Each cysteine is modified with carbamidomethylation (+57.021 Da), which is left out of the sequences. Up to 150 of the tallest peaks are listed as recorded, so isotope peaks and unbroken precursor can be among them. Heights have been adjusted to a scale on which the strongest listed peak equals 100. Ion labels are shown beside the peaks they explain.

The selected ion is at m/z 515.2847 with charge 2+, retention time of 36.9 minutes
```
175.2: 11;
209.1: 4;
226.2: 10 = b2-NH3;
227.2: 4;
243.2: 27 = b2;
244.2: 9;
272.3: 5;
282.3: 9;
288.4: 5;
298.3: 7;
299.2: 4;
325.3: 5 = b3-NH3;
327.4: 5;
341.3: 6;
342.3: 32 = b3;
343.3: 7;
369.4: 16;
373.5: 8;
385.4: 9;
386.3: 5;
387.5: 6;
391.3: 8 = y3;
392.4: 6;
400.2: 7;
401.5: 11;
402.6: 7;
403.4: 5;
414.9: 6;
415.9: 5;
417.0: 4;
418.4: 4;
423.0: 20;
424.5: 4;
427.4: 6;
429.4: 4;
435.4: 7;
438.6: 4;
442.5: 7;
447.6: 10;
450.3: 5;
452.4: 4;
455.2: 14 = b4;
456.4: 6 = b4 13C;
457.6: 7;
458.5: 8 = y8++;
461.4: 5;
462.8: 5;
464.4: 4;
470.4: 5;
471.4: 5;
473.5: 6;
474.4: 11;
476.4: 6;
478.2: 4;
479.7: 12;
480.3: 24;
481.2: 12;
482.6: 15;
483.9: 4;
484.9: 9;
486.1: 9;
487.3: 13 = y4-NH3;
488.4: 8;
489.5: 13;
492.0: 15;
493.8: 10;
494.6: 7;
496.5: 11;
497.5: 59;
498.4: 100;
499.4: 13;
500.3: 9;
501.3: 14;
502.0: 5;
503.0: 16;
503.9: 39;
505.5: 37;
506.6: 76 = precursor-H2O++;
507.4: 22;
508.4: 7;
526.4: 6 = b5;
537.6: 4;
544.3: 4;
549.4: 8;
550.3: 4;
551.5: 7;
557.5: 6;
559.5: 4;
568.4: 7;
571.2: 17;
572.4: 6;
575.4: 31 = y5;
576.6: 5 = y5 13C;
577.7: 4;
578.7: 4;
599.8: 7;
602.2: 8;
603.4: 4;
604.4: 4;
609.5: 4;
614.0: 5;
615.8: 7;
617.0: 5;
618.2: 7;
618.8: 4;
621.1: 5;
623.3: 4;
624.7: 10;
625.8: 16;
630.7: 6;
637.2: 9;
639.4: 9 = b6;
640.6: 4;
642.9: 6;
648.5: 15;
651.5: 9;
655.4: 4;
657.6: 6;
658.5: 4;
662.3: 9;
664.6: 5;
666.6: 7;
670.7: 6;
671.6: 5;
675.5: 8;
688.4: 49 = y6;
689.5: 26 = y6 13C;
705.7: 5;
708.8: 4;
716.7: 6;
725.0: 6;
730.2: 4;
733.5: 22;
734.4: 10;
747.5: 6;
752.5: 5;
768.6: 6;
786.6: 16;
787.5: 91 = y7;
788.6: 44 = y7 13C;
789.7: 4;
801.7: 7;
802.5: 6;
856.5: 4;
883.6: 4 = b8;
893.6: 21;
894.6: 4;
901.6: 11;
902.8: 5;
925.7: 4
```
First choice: NQVLALEDK
Probability correct: 0.99
Mods: none
Molecular formula: C44H76N12O16
Monoisotopic mass: 1028.5502 Da
Cleavages seen: 7 of 8
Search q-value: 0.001
From protein: KN motif and ankyrin repeat domain-containing protein 4 (Kank4, Q6P9J5)
Residues: 350-358
Organism: Mus musculus
Order not fixed by the main ion series: E7-D8

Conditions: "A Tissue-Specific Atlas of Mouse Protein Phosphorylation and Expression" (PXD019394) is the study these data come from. Species sampled: Mus musculus. Recorded for this sample: run type: fraction series; material: brain; extract: whole proteome, in-gel tryptic digest; fraction: 4. Proteins were subjected to digestion with trypsin. The measurements used LTQ Orbitrap as the mass spectrometer and CID for fragmentation. MS2 resolution: low (0.5 m/z tolerance).